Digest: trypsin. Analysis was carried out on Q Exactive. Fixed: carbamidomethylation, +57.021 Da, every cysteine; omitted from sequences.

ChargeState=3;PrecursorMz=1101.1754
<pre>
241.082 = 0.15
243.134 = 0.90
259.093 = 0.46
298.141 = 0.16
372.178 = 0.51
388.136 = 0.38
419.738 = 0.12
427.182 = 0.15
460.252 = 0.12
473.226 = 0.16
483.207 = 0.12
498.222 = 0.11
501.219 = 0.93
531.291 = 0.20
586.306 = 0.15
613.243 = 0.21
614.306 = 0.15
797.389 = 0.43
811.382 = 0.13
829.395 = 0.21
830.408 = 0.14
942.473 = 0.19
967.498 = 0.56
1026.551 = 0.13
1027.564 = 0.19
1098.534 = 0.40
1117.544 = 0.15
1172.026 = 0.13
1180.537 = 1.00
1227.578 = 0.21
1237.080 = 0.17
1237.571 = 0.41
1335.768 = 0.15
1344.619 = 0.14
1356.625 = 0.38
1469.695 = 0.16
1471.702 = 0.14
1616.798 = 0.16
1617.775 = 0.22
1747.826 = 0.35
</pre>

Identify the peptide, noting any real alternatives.
IEEEISQLPAEEADMFLEEMGLHEAGLDR (prob. 99%)

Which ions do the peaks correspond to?
| m/z | ion |
|---|---|
| 241.08 | EE-H2O internal |
| 243.13 | b2 |
| 259.09 | EE internal |
| 298.14 | PAE internal |
| 372.18 | b3 |
| 388.14 | EEE internal |
| 427.18 | PAEE internal |
| 460.25 | y4 |
| 473.23 | a4 |
| 483.21 | b4-H2O |
| 498.22 | PAEEA internal |
| 501.22 | b4 |
| 531.29 | y5 |
| 586.31 | a5 |
| 613.24 | PAEEAD internal |
| 614.31 | b5 |
| 797.39 | y7 |
| 811.38 | b7-H2O |
| 829.40 | b7 |
| 942.47 | b8 |
| 967.50 | y9 |
| 1098.53 | y10 |
| 1172.03 | y21-NH3++ |
| 1180.54 | y21++ |
| 1227.58 | y11 |
| 1237.08 | y22++ |
| 1237.57 | y22++ 13C |
| 1344.62 | y24++ |
| 1356.63 | y12 |
| 1469.70 | y13 |
| 1616.80 | y14 |
| 1747.83 | y15 |

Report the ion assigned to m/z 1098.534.
For m/z 1098.534, the assignment is y10: the last 10 residues (MGLHEAGLDR), charge 1+.

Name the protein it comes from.
Ribosome-binding ATPase YchF (ychF, A1AYV4), residues 242 to 270.

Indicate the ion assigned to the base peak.
The peak at m/z 1180.537 is the ion y21++, which here means the last 21 residues (PAEEADMFLEEMGLHEAGLDR), charge 2+.